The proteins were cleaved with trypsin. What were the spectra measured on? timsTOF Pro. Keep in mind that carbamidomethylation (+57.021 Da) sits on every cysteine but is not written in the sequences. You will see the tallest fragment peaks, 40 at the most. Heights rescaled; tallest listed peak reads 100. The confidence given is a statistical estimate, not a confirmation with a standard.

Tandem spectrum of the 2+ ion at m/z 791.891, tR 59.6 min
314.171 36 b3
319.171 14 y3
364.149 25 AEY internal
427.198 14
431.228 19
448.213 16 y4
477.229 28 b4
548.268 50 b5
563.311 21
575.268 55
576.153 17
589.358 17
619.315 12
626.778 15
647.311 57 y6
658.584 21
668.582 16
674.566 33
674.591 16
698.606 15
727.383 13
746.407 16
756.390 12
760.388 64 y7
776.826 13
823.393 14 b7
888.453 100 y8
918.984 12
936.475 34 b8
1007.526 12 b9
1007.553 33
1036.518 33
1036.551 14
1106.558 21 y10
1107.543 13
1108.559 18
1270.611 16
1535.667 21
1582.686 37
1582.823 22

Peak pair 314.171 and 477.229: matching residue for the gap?
Delta = 163.058; match: tyrosine (Y) (residue mass 163.063).

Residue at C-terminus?
Arginine, symbol R.

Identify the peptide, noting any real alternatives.
IAEYAFQLAQESGR (near certain)